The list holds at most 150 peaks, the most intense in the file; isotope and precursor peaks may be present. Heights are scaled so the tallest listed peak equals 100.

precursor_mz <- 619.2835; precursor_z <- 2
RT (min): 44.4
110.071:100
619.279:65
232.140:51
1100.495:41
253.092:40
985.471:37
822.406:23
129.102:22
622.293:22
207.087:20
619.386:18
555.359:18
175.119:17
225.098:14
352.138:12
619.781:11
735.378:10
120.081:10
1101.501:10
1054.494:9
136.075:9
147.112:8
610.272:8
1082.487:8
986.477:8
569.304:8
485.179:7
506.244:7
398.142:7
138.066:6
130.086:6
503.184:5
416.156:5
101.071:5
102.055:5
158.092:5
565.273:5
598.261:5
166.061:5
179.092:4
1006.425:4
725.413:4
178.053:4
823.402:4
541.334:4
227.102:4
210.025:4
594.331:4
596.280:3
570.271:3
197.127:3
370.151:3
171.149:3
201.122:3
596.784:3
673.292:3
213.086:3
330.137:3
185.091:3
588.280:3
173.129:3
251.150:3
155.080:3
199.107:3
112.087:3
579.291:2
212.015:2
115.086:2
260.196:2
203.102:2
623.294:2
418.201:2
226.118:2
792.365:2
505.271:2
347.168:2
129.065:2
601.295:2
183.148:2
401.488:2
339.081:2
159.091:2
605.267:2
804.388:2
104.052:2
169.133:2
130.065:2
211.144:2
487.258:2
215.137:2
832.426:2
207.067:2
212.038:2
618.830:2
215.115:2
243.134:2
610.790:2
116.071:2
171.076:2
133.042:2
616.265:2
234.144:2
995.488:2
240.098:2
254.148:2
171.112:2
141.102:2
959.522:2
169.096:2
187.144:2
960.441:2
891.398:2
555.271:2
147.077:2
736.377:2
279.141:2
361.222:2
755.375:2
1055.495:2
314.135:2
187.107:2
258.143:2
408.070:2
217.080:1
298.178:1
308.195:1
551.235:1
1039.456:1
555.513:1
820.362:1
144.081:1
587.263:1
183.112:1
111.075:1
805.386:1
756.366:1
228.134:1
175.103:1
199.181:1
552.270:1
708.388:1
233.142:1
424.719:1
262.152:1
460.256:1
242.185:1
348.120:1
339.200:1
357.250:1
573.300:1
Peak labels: [(110.07, "imm(H)"), (111.08, "imm(H) iso1"), (112.09, "imm(R-NH3)"), (120.08, "imm(F)"), (136.08, "imm(Y)"), (158.09, "y1-NH3"), (171.11, "int. LG"), (173.13, "int. SL-CO"), (175.12, "y1"), (183.11, "int. SL-H2O"), (201.12, "int. SL"), (215.12, "y2-NH3"), (225.10, "a2"), (232.14, "y2"), (233.14, "y2 iso1"), (253.09, "b2"), (258.14, "int. SLG"), (330.14, "y3-NH3"), (347.17, "y3"), (398.14, "b3-H2O"), (416.16, "b3"), (418.20, "y4"), (485.18, "b4-H2O"), (503.18, "b4"), (565.27, "y5"), (588.28, "a5"), (598.26, "b5-H2O"), (605.27, "y6-NH3"), (610.27, "precursor-H2O++"), (616.27, "b5"), (619.28, "precursor++"), (619.78, "precursor++ iso1"), (622.29, "y6"), (623.29, "y6 iso1"), (673.29, "b6"), (735.38, "y7"), (736.38, "y7 iso1"), (792.37, "a7"), (820.36, "b7"), (822.41, "y8"), (823.40, "y8 iso1"), (891.40, "b8"), (985.47, "y9"), (986.48, "y9 iso1"), (1006.43, "b9"), (1082.49, "y10-H2O"), (1100.50, "y10"), (1101.50, "y10 iso1")]
Possible sequences:
* HS[+27.9949]YSLGFADGR | 85%
Calculated monoisotopic mass: 1236.5524 Da
Mass error: +0.1 ppm
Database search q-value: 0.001
Order not fixed by the main ion series: none

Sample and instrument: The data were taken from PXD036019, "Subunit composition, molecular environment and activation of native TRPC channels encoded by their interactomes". Organisms in this study: Mus musculus and Rattus norvegicus. Experimental condition: material: brain plasma membrane-enriched fraction; genotype: TRPC1 knockout; treatment: affinity purification with anti-TRPC1 antibodies (1A+1B); extract: solubilised in ComplexioLyte CL-91. The protein sample was treated with trypsin for digestion.